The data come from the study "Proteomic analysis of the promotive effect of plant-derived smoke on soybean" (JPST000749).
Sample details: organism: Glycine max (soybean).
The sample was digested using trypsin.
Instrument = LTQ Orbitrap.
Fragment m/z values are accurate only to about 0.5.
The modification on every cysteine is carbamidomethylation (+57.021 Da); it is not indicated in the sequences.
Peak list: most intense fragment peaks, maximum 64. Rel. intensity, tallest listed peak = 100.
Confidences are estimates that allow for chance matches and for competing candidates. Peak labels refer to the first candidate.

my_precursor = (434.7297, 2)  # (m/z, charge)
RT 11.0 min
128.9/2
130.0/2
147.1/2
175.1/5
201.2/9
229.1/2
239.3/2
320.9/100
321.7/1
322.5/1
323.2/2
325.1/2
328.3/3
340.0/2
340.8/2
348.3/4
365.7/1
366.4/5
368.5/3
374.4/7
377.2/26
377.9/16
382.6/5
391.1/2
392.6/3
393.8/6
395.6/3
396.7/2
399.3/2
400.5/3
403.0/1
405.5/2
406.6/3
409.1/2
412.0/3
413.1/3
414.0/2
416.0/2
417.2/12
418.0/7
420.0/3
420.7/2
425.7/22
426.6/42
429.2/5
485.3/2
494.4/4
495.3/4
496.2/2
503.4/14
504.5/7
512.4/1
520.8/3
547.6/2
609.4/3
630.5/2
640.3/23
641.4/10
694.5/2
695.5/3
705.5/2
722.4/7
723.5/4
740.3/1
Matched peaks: y6^2+ 320.9, y7^2+ 377.2, y6 640.3, precursor-H2O^2+ 425.7, y5 503.4, y6 13C 641.4, a2 201.2, y4 374.4, b7 722.4, b3 366.4, b4 495.3, b3-H2O 348.3, b6 609.4, y5-H2O 485.3, y1 147.1
Interpretation: DLHEGGIK
How sure: firm, 99%
Matched intensity: 55%
Stretches of unproven order: none